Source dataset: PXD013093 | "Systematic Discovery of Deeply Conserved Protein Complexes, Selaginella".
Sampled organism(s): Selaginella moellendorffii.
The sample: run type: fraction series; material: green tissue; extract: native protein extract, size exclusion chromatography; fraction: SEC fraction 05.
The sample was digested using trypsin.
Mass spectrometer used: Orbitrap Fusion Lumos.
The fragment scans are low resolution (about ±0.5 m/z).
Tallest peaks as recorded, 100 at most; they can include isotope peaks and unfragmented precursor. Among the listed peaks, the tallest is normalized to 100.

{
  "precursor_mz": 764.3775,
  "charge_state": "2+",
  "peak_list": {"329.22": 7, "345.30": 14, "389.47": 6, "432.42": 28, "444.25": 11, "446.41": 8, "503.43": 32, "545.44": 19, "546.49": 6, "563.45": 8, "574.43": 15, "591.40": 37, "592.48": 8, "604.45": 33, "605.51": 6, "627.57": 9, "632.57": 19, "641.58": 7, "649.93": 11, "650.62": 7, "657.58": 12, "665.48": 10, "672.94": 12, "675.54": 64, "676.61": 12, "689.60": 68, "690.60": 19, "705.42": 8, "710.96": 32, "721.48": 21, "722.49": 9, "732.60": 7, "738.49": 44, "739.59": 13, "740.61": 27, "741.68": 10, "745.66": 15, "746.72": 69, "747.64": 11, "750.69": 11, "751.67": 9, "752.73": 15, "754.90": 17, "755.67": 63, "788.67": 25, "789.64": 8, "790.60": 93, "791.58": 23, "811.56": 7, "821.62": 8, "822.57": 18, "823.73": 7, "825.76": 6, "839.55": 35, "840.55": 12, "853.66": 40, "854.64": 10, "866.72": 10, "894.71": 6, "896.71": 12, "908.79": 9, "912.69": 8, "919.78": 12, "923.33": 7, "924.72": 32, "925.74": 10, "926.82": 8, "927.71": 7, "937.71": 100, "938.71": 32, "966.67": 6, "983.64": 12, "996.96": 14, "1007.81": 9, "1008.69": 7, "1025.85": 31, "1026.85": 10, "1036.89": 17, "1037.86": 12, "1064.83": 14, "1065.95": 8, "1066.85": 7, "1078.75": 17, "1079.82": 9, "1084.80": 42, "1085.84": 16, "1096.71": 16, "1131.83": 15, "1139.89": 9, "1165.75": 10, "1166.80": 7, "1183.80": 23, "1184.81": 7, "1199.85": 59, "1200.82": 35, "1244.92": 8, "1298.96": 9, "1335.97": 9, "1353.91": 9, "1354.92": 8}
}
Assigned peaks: 503.43 [y(4)], 632.57 [y(5)], 894.71 [y(7)], 1036.89 [y(9)], 1183.80 [y(10)], 345.30 [b(4)], 563.45 [b(6)], 896.71 [b(9)], 1353.91 [b(13)], 1165.75 [y(10)-H2O], 545.44 [b(6)-H2O], 755.67 [p-H2O²⁺], 546.49 [b(6)-H2O 13C], 1037.86 [y(9) 13C], 1184.81 [y(10) 13C], 1354.92 [b(13) 13C]
Leading candidate: SAEGM[+15.9949]AAYVESKIR
Reliability: probable
Not ruled out: none in contention
Calculated monoisotopic mass: 1526.7399 Da
Mass error: +0.4 ppm
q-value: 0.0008
Observed mass: 1526.740 Da